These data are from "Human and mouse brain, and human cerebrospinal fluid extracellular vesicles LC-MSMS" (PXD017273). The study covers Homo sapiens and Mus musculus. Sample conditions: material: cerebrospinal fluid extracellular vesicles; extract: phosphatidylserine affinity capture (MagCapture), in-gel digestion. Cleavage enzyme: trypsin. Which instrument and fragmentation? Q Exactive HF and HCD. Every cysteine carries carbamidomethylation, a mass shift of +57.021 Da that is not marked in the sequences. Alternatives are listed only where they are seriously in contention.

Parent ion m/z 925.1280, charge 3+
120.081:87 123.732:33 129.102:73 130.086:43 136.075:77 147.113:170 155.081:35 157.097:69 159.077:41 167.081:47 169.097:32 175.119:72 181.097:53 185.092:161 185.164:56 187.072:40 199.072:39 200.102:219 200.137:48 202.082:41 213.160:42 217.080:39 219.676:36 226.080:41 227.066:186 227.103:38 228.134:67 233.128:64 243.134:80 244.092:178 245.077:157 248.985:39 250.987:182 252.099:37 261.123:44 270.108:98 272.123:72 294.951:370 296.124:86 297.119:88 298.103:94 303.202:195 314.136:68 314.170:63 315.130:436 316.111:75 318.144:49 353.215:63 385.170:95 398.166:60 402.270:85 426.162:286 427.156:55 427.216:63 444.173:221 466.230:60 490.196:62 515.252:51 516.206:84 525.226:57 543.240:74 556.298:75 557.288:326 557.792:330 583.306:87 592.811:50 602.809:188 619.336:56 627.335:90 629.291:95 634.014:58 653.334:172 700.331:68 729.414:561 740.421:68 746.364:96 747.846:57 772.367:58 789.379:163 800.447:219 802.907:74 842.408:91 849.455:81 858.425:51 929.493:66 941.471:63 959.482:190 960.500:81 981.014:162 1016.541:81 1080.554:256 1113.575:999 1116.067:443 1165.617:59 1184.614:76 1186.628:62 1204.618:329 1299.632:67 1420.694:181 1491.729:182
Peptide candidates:
  EDAQVAAEILEIADTPSGDKTSLE[Methyl]TR (confidence 35%)
Peak annotations:
y1 175.119
a2 217.080
b2-18 227.066
b2 245.077
internal AAE 272.123
internal DTP-18 296.124
b3-18 298.103
internal DTP 314.136
internal AEI 314.170
internal DAQ 315.130
b3 316.111
internal ADTP 385.170
b4-18 426.162
b4 444.173
b5-18 525.226
b5 543.240
y11^2 602.809
y5 619.336
y12^2 653.334
y14^2 746.364
y15^2 802.907
y16-18^2 858.425
y20^2 1080.554
y21^2 1116.067
y22^2 1165.617
y11 1204.618
y13 1420.694
y14 1491.729